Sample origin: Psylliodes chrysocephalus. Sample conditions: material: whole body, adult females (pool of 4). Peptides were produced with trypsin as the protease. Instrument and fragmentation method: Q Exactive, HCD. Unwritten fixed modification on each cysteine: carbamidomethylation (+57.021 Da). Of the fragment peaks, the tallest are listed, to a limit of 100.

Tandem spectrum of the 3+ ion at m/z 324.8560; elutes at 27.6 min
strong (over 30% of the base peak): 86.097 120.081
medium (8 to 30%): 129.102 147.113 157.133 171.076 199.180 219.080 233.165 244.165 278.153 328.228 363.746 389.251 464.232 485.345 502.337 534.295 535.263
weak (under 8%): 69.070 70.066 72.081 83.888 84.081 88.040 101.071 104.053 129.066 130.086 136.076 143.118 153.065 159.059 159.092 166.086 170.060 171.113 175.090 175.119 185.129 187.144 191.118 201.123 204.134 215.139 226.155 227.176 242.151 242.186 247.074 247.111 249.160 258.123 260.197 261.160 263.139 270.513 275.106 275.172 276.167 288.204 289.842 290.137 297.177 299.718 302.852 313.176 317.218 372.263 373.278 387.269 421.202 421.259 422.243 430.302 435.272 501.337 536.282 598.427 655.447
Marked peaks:
y1 +K: 147.113
y2 +P: 244.165
y3 +K: 372.263
y4 +L: 485.345
y5 +L: 598.427
y5(2+): 299.718
y6 +G: 655.447
y6(2+): 328.228
y7(2+) +A: 363.746
b2 +DM: 247.074
y1-18: 129.102
y1-17: 130.086
y2-18: 226.155
a1: 88.040
a2: 219.080
internal AGL: 242.151
imm P: 70.066
imm K-17: 84.081
imm L/I: 86.097
imm M: 104.053
Likeliest peptide: DMAGLLKPK
Est. probability: 99%
Mods: none | Mass error: -1.2 ppm | Intensity explained: 44% | Cleavages seen: 7 of 8 | Protein match: Pyruvate carboxylase (PSYICH_LOCUS11609, A0A9P0CYZ9) | Location: 748-756 | Neutral mass: 971.546 Da | Order not fixed by the main ion series: D1-M2